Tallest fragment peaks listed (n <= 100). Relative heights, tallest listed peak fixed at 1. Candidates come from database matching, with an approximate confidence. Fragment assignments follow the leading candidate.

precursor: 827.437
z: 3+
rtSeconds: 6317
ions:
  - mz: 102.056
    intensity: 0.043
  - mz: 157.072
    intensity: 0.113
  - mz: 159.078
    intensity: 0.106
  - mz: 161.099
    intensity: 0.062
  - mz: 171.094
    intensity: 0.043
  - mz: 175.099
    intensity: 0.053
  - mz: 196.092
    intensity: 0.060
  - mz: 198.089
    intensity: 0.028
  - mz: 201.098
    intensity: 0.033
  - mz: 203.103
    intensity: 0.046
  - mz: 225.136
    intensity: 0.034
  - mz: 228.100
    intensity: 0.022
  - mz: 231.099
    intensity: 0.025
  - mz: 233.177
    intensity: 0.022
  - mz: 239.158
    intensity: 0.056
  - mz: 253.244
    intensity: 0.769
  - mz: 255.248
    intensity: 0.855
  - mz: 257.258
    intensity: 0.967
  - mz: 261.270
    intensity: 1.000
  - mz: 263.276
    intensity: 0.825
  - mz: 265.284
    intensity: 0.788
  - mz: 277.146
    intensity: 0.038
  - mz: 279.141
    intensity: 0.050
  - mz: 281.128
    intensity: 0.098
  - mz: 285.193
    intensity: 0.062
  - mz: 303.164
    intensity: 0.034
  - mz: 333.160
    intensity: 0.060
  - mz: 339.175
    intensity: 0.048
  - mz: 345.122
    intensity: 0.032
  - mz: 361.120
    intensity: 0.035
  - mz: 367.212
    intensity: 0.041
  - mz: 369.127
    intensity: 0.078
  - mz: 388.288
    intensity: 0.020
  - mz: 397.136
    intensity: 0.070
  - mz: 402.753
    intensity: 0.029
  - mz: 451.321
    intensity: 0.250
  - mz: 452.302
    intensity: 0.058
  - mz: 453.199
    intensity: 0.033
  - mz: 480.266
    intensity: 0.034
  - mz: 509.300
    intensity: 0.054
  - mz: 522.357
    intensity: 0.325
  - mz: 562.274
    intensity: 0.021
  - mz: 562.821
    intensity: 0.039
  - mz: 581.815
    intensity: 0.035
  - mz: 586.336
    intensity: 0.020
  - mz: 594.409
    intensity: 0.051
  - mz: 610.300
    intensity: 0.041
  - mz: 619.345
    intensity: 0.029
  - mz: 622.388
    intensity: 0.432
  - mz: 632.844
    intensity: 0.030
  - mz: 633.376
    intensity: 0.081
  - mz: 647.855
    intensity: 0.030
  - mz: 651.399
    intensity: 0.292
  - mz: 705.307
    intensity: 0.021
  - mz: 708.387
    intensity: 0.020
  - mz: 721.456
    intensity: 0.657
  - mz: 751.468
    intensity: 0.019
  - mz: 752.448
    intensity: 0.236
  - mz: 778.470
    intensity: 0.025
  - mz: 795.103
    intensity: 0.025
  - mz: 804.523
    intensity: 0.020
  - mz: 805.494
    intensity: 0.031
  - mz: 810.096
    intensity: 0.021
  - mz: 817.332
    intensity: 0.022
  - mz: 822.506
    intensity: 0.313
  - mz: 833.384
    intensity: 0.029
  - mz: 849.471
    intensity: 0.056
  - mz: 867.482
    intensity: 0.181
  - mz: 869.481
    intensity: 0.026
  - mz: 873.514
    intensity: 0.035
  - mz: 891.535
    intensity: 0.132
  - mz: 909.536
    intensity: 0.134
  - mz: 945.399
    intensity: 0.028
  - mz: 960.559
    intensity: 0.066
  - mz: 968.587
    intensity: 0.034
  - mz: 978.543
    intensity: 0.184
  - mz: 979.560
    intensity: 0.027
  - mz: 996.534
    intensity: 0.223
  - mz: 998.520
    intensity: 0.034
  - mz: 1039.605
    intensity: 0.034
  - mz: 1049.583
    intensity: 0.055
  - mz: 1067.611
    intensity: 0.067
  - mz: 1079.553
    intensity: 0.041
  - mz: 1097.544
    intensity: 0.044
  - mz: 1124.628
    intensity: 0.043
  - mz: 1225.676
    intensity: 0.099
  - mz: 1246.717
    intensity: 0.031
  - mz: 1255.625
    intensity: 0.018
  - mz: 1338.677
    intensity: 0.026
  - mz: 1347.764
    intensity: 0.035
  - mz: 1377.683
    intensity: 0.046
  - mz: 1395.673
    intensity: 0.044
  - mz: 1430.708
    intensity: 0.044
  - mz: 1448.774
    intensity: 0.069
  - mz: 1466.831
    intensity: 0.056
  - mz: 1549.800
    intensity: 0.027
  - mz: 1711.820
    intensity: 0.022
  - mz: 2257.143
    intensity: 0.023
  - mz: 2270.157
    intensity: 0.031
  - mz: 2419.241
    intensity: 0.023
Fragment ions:
  102.056 immonium E
  451.321 y1
  509.300 b2
  522.357 y2
  622.388 b3
  651.399 y3
  721.456 b4
  752.448 y4
  822.506 b5
  849.471 y5-H2O
  867.482 y5
  891.535 b6-H2O
  909.536 b6
  1039.605 a8
  1067.611 b8
  1079.553 y7-H2O
  1124.628 b9
  1225.676 b10
  1255.625 y9
  1338.677 y10-H2O
Proposed peptide: (tmtpro)-FGIVTSSAGTGTTEDTEAK(tmtpro) (confidence 99%)
PTMs: a TMTpro tag on the N-terminus and a TMTpro tag on K19
Intensity explained: 29%
Bond coverage: 13 of 18
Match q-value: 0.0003
Neutral mass: 2479.289 Da

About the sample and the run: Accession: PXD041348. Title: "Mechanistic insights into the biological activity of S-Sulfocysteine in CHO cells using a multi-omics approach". Source species: Cricetulus griseus. Recorded for this sample: run type: fraction series; strain: CHO-K1 GS; material: cells; extract: tryptic peptides, high pH reversed-phase fraction; fraction: fraction 2. The enzyme used for digestion was trypsin. Measured on timsTOF Pro.